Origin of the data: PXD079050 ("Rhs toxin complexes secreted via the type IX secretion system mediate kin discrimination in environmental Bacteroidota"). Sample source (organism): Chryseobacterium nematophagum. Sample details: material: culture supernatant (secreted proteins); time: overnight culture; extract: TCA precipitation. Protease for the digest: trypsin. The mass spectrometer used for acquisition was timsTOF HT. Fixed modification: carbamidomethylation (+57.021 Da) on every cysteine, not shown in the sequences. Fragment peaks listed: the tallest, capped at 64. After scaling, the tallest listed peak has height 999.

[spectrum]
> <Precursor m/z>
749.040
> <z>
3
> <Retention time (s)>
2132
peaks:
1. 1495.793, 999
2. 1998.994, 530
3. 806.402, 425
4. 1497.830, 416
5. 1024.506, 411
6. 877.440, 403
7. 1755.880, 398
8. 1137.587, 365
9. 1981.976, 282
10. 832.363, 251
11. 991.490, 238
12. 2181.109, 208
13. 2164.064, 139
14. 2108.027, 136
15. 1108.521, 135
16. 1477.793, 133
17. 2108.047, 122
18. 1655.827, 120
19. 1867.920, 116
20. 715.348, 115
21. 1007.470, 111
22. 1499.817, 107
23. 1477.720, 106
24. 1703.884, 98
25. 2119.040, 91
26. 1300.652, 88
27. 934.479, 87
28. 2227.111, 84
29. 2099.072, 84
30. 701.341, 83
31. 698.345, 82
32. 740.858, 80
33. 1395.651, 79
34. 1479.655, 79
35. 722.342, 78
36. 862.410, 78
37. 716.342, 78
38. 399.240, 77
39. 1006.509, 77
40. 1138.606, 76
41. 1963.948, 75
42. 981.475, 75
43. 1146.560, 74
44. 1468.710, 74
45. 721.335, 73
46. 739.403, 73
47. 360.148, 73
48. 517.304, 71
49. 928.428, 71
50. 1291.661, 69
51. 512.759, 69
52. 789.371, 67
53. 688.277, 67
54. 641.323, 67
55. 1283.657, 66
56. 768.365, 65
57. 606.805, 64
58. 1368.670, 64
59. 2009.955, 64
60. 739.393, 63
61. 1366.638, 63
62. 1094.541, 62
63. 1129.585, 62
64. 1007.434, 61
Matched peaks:
517.304	y4+
806.402	y7+ +SSD
877.440	y8+ +A
1024.506	y9+ +F
512.759	y9++
1137.587	y10+ +I
1300.652	y11+ +Y
1655.827	y14+ +NQL
1998.994	y17+ +NQT
832.363	b7+
1108.521	b9+ +LY
1368.670	b11+ +IF
789.371	y7-NH3+
1006.509	y9-H2O+
1007.470	y9-NH3+
1867.920	y16-NH3+
934.479	y16-NH3++
1981.976	y17-NH3+
991.490	y17-NH3++
768.365	b7-CH4SO+
928.428	b8-NH3+
Call: M(ox)VNQTNQLYIFASSDKNQK
Conf.: 0.99
Modified residues: oxidation on M1; Monoisotopic mass: 2244.0845 Da; Explained intensity: 44%; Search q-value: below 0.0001; Organism: Chryseobacterium nematophagum; Neutral mass: 2244.098 Da; Order not fixed by the main ion series: M1-V2, N3-T5, N6-Q7, S13-D15, K16-K19